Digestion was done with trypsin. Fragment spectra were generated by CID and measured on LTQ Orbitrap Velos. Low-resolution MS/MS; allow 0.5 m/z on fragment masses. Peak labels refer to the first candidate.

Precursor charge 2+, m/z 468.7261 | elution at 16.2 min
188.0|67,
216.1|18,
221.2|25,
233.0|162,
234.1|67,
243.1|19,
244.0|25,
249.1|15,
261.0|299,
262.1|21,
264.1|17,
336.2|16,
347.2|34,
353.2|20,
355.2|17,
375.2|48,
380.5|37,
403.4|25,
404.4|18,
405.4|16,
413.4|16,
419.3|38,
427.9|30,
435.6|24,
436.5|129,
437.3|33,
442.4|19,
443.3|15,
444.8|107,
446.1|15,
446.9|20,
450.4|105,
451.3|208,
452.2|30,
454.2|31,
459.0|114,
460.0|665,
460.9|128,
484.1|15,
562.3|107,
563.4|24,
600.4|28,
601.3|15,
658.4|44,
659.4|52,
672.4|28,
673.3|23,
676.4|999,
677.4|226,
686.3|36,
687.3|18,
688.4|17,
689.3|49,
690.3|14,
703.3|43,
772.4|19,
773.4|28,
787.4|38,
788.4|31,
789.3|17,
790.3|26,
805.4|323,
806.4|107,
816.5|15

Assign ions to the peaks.
- y6, 676.4
- precursor-H2O(2+), 460.0
- y7, 805.4
- b2, 261.0
- y6 iso1, 677.4
- a2, 233.0
- y5, 562.3
- y7 iso1, 806.4
- y2, 234.1
- y6-NH3, 659.4
- b3, 375.2
- y6-H2O, 658.4
- b6, 703.3
- y7-H2O, 787.4
- b6-NH3, 686.3
- b7-NH3, 773.4
- b7, 790.3
- y5 iso1, 563.4
- b6-NH3 iso1, 687.3

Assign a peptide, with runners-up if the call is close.
MENTNLSK, probability 0.99